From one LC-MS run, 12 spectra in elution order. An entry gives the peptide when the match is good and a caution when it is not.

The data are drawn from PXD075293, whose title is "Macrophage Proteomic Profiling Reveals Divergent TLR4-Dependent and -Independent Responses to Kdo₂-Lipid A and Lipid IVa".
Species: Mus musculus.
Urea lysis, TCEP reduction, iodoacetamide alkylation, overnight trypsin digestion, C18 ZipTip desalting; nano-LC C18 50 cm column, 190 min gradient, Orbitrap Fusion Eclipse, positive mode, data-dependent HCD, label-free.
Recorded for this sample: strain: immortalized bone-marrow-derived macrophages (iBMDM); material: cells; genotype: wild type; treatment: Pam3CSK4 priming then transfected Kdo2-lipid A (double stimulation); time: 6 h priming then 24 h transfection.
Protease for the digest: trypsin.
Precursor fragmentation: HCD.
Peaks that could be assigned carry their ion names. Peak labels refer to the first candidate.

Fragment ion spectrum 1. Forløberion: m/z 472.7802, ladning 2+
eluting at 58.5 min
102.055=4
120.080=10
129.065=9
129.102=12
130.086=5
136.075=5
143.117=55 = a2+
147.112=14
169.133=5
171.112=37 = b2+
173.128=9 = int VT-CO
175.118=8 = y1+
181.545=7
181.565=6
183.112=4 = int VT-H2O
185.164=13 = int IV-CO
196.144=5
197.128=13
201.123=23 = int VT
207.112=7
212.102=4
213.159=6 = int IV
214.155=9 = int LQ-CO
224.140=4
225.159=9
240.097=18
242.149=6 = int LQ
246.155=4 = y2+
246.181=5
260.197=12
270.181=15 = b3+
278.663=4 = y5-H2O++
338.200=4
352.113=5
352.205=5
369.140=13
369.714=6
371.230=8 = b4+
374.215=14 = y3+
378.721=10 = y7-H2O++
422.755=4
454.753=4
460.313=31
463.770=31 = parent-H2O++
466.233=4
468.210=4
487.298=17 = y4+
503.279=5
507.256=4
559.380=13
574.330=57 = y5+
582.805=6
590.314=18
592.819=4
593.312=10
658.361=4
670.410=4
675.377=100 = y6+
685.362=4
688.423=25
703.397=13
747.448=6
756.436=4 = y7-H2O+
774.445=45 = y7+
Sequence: GIVTSLQAR 0.99
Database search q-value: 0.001; Species: Mus musculus; Cleavage: one end was not made by the enzyme

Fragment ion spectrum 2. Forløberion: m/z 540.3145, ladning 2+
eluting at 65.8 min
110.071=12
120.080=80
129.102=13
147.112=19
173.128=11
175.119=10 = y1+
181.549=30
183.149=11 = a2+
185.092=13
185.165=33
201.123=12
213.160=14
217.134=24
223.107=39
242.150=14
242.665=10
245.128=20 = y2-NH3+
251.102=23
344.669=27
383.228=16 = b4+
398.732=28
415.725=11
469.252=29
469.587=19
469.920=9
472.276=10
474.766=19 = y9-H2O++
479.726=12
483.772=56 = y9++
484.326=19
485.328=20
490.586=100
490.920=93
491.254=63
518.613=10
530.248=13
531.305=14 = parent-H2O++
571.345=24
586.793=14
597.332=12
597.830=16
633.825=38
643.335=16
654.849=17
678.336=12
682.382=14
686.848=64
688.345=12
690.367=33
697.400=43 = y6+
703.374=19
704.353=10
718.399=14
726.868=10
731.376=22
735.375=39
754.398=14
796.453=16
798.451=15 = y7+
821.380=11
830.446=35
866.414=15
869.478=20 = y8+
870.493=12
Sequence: LPATPQLPSR 0.80

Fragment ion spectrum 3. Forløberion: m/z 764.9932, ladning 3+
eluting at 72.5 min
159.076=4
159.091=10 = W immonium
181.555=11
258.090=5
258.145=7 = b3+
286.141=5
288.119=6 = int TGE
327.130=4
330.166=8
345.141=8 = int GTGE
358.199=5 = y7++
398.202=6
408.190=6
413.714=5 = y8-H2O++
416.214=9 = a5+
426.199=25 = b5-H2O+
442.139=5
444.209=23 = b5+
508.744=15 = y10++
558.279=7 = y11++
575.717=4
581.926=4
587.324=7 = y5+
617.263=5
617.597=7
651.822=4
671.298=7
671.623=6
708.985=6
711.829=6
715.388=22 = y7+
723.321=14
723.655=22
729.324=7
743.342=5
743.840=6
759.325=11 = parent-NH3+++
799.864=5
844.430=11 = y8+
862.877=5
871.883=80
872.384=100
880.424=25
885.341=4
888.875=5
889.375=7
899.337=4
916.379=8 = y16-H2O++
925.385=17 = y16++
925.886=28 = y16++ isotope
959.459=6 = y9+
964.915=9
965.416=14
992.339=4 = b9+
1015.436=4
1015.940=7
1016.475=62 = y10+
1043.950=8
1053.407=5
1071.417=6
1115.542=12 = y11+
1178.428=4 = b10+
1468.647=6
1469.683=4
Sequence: VGTGEP(ox)C(cam)C(cam)DWVGDEGAGHFVK 0.20; alternatively VGTGEPC(cam)C(cam)DW(ox)VGDEGAGHFVK 0.20
The doubt is over which residue is modified.

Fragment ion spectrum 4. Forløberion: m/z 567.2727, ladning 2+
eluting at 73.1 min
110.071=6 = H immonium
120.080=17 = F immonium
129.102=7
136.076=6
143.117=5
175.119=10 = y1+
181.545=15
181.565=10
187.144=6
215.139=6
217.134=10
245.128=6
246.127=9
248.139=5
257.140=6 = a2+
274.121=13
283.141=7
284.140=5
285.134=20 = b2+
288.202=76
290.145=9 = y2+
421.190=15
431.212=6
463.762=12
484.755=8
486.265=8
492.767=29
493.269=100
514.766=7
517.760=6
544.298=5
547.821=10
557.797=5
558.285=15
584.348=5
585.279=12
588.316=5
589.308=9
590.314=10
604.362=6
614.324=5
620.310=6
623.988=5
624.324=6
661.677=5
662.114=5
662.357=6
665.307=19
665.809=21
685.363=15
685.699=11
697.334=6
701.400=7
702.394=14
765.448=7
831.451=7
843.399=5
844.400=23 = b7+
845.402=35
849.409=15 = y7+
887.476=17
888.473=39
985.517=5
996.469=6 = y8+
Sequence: HFSFPLDDR 0.40

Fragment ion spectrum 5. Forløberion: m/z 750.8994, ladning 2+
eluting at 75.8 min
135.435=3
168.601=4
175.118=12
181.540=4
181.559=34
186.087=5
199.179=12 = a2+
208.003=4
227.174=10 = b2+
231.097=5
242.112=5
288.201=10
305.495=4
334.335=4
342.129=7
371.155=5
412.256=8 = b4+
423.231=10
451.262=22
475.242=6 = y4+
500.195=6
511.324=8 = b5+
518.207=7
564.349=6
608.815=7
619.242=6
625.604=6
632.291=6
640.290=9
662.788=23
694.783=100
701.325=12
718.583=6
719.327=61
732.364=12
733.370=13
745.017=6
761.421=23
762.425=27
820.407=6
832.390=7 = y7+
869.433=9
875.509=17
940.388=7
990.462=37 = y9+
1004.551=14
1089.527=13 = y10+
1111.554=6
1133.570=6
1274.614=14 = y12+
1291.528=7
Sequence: LLGQVSAEDLAAE(cam)K 0.30

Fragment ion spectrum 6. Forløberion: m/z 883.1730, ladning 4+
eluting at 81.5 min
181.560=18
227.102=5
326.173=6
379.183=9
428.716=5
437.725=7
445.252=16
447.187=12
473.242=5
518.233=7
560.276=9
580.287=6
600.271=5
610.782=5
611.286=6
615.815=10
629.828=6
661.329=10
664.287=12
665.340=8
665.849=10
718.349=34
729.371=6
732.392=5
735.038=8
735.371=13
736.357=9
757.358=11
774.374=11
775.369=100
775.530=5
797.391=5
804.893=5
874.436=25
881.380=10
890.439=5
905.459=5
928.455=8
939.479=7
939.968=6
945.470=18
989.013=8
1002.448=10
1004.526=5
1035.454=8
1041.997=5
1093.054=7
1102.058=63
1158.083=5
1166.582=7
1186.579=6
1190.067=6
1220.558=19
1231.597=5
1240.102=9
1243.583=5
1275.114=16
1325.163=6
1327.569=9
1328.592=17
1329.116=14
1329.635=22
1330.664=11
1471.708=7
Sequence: no confident match

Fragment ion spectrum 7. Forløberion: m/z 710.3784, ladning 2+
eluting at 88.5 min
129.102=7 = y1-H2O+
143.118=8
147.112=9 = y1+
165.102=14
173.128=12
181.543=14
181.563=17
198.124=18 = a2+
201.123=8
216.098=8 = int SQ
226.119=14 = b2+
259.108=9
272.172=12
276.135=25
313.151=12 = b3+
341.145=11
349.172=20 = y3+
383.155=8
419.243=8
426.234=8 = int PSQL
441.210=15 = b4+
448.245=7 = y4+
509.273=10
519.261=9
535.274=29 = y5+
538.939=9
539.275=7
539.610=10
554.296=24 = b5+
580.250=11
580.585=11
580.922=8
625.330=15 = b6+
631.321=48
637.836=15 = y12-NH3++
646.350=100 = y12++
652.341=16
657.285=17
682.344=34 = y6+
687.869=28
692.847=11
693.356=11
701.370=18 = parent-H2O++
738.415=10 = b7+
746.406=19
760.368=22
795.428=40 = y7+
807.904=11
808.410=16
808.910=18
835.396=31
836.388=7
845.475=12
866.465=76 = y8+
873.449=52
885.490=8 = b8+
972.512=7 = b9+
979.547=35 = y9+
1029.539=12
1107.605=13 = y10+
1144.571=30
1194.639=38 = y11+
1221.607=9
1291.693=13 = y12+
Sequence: (cam)-APSQLALFSVSDK 0.80

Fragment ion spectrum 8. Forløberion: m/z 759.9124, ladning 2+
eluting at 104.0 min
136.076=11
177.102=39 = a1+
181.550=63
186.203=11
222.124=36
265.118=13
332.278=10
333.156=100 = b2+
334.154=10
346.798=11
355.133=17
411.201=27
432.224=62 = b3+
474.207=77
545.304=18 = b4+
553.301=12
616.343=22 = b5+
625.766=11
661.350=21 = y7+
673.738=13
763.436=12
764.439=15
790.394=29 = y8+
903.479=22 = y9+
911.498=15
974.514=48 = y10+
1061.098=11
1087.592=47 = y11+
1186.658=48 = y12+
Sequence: (cam)-FQVIAIEGLDATGK 0.40

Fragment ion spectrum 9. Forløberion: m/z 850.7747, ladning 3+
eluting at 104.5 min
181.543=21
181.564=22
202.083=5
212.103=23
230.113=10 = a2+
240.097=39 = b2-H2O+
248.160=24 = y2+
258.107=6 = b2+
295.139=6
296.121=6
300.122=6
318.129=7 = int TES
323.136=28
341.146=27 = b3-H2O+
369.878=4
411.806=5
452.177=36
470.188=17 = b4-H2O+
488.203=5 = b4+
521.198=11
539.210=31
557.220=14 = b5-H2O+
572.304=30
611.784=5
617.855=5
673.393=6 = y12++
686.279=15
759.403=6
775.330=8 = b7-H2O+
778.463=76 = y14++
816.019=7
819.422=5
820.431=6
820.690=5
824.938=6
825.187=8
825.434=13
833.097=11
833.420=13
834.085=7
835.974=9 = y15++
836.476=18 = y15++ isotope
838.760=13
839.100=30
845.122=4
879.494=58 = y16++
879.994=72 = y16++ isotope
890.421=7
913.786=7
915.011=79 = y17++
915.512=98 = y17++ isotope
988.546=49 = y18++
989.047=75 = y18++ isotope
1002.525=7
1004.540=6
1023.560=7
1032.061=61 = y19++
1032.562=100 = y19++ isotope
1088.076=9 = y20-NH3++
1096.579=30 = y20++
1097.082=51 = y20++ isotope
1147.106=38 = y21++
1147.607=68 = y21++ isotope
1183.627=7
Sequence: E(cam)ATESFASDPILYRPVAVALDTK 0.50; alternatively (cam)-EATESFASDPILYRPVAVALDTK 0.20
The doubt is over which residue is modified.

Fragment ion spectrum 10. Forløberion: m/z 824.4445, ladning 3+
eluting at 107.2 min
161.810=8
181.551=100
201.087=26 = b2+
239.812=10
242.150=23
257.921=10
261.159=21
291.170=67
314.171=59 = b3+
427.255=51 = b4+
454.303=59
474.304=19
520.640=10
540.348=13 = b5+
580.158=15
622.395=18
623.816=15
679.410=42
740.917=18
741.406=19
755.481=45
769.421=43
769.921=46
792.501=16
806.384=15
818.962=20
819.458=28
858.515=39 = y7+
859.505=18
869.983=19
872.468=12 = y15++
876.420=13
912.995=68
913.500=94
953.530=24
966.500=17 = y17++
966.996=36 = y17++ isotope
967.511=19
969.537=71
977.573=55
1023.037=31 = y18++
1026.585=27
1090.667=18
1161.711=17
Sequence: AELLISTVGP(ox)EEC(cam)VVPFLTRPK 0.35

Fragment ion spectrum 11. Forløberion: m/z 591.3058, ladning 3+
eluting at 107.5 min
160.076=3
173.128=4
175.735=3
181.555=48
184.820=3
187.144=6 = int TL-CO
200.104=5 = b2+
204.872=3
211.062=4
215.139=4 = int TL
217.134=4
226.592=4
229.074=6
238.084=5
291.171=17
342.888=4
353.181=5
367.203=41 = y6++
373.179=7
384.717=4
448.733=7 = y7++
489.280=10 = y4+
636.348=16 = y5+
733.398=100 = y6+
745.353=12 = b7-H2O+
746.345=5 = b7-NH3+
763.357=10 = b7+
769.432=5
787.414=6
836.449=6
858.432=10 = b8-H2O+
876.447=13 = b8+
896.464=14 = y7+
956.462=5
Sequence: AQEGIYTLYPFINSR 0.90
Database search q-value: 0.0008; Species: Mus musculus; Cleavage: one end was not made by the enzyme

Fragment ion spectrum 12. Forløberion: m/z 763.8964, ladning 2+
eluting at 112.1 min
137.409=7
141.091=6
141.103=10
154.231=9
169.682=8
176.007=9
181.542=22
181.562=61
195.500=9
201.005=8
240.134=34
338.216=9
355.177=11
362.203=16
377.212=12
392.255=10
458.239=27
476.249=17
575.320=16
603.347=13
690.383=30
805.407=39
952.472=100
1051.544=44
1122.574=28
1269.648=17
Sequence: no reliable match